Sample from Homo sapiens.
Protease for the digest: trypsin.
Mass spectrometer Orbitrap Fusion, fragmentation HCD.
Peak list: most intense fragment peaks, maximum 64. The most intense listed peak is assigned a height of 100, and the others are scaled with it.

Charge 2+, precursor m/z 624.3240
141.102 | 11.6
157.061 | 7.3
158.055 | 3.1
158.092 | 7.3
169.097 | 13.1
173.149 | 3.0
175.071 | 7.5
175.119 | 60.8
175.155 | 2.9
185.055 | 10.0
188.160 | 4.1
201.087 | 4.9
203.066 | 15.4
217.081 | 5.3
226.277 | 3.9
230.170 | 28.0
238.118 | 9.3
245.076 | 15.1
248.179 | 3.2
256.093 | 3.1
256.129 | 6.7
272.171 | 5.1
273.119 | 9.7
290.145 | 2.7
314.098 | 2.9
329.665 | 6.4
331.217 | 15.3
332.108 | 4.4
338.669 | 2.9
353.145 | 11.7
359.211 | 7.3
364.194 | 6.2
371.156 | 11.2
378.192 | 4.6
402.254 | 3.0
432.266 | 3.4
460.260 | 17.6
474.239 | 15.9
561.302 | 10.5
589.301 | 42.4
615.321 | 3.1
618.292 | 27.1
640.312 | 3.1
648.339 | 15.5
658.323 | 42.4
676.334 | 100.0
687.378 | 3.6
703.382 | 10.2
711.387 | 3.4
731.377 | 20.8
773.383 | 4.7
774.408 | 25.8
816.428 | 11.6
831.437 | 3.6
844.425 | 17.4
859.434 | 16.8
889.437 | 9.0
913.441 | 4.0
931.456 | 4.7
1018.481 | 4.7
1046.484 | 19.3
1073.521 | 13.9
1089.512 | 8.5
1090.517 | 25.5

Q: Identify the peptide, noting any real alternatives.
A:
1. (+229.16)-EDSGIQVDR, confident, 99%

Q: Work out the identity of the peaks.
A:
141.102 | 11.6 [unknown]
157.061 | 7.3 [unknown]
158.055 | 3.1 [unknown]
158.092 | 7.3 [y_1-NH3]
169.097 | 13.1 [unknown]
173.149 | 3.0 [unknown]
175.071 | 7.5 [unknown]
175.119 | 60.8 [y_1]
175.155 | 2.9 [unknown]
185.055 | 10.0 [unknown]
188.160 | 4.1 [unknown]
201.087 | 4.9 [unknown]
203.066 | 15.4 [unknown]
217.081 | 5.3 [unknown]
226.277 | 3.9 [unknown]
230.170 | 28.0 [intact tag]
238.118 | 9.3 [unknown]
245.076 | 15.1 [unknown]
248.179 | 3.2 [unknown]
256.093 | 3.1 [unknown]
256.129 | 6.7 [unknown]
272.171 | 5.1 [unknown]
273.119 | 9.7 [y_2-NH3]
290.145 | 2.7 [y_2]
314.098 | 2.9 [unknown]
329.665 | 6.4 [unknown]
331.217 | 15.3 [a_1]
332.108 | 4.4 [unknown]
338.669 | 2.9 [unknown]
353.145 | 11.7 [unknown]
359.211 | 7.3 [b_1]
364.194 | 6.2 [unknown]
371.156 | 11.2 [unknown]
378.192 | 4.6 [unknown]
402.254 | 3.0 [unknown]
432.266 | 3.4 [unknown]
460.260 | 17.6 [unknown]
474.239 | 15.9 [b_2]
561.302 | 10.5 [unknown]
589.301 | 42.4 [unknown]
615.321 | 3.1 [prec-H2O++]
618.292 | 27.1 [b_4]
640.312 | 3.1 [unknown]
648.339 | 15.5 [unknown]
658.323 | 42.4 [unknown]
676.334 | 100.0 [unknown]
687.378 | 3.6 [y_6]
703.382 | 10.2 [a_5]
711.387 | 3.4 [unknown]
731.377 | 20.8 [b_5]
773.383 | 4.7 [unknown]
774.408 | 25.8 [y_7]
816.428 | 11.6 [unknown]
831.437 | 3.6 [a_6]
844.425 | 17.4 [unknown]
859.434 | 16.8 [b_6]
889.437 | 9.0 [y_8]
913.441 | 4.0 [unknown]
931.456 | 4.7 [unknown]
1018.481 | 4.7 [unknown]
1046.484 | 19.3 [unknown]
1073.521 | 13.9 [b_8]
1089.512 | 8.5 [unknown]
1090.517 | 25.5 [unknown]

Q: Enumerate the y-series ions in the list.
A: y1, y2, y6, y7 and y8.

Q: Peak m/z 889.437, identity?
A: The m/z 889.437 peak is y_8, meaning the last 8 residues (DSGIQVDR), charge 1+.

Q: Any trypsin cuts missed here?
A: It has none.

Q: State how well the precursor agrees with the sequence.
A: theoretical_mz=624.3251; error=-1.8 ppm.